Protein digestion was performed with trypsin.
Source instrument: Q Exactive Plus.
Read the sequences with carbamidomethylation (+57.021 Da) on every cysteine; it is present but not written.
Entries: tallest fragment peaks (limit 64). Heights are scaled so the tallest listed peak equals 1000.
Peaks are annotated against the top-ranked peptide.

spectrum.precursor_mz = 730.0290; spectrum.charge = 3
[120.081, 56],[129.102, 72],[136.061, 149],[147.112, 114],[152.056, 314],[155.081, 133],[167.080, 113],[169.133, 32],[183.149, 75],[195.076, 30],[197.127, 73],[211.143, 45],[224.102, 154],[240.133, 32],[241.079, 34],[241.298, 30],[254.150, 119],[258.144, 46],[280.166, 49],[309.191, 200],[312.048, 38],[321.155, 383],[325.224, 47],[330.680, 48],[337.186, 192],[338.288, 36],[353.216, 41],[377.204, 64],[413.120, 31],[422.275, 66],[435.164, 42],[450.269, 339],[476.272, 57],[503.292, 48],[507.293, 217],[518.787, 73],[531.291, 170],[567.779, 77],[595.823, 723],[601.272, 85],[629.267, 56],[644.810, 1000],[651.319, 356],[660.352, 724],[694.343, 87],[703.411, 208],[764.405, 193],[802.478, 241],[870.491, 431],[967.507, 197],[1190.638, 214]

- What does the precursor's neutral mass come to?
  2187.065 Da, found by subtracting 1.00728 from the m/z and multiplying the difference by 3.

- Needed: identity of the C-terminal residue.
  Lysine [K].

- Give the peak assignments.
  m/z 644.81: y12^2
m/z 660.35: y6
m/z 595.82: y12-H3PO4^2
m/z 870.49: y8
m/z 450.27: b5-H3PO4
m/z 802.48: b9-H3PO4
m/z 507.29: b6-H3PO4
m/z 1190.64: y12-H3PO4
m/z 703.41: b8-H3PO4
m/z 337.19: b4-H3PO4
m/z 224.10: b3-H3PO4
m/z 155.08: internal GP
m/z 254.15: internal GPV
m/z 147.11: y1
m/z 694.34: y13^2
m/z 567.78: y10^2
m/z 183.15: internal PL-CO
m/z 518.79: y10-H3PO4^2
m/z 197.13: internal PV
m/z 129.10: y1-H2O
m/z 377.20: y3
m/z 476.27: y4
m/z 629.27: internal PGPS[+79.9663]PI
m/z 330.68: y6^2
m/z 258.14: y2-H2O
m/z 211.14: internal PL
m/z 435.16: b4
m/z 353.22: internal GPVV
m/z 169.13: internal PV-CO

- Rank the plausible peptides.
  - GS[+79.9663]PLLGPVVPGPS[+79.9663]PIPSVTEK, probability 0.99

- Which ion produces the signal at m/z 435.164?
  m/z 435.164 is due to b4, that is, the first 4 residues (GSPL), charge 1+.

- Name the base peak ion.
  Assignment for m/z 644.810: y12^2, i.e. the last 12 residues (PGPSPIPSVTEK), charge 2+.

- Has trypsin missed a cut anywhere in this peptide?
  Zero.

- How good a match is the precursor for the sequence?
  With a calculated m/z of 730.0283, the error comes to +1.0 ppm.